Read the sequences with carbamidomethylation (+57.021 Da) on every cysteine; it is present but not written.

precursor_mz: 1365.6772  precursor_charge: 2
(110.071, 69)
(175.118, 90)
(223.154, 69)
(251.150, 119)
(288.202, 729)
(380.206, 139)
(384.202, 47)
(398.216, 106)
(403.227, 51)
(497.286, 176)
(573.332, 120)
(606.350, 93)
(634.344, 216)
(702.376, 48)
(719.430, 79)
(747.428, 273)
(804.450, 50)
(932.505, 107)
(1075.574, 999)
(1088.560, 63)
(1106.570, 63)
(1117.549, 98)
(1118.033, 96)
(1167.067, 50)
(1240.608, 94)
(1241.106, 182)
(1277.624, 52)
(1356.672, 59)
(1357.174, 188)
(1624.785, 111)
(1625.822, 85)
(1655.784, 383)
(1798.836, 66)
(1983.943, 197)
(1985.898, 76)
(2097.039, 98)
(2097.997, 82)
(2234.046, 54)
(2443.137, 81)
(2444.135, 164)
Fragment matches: 1075.574 is y(9), 288.202 is y(2), 1655.784 is b(15), 747.428 is b(6), 634.344 is b(5), 1983.943 is y(18), 1357.174 is prec-NH3 2+, 1241.106 is y(22) 2+ isotope, 497.286 is b(4), 2444.135 is b(22) isotope, 380.206 is b(3)-H2O, 573.332 is y(5), 251.150 is b(2), 1624.785 is y(14), 932.505 is b(8), 398.216 is b(3), 2097.039 is y(19), 1117.549 is y(20) 2+, 1240.608 is y(22) 2+, 606.350 is a(5), 175.118 is y(1), 2443.137 is b(22), 719.430 is a(6), 110.071 is imm H, 223.154 is a(2), 1798.836 is y(16), 1088.560 is b(10)-H2O, 1106.570 is b(10), 1356.672 is prec-H2O 2+, 2234.046 is y(20), 1277.624 is y(11), 403.227 is y(3), 804.450 is b(7), 1167.067 is y(21) 2+, 702.376 is y(6), 384.202 is int. FVH
Best match: HLFVHIGQSSPSYSDPYLEAVDIR (near certain, 99%)
Mods: none
Precursor error: -1.9 ppm
Protein: Transcriptional enhancer factor TEF-3 (TEAD4, Q15561)
Protein's organism: Homo sapiens
Residues whose order the peaks leave open: H1-L2, P11-Y13, S14-D15, P16-L18, A20-V21

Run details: Taxon: Homo sapiens. Protein digestion was performed with trypsin. Fragmentation by HCD.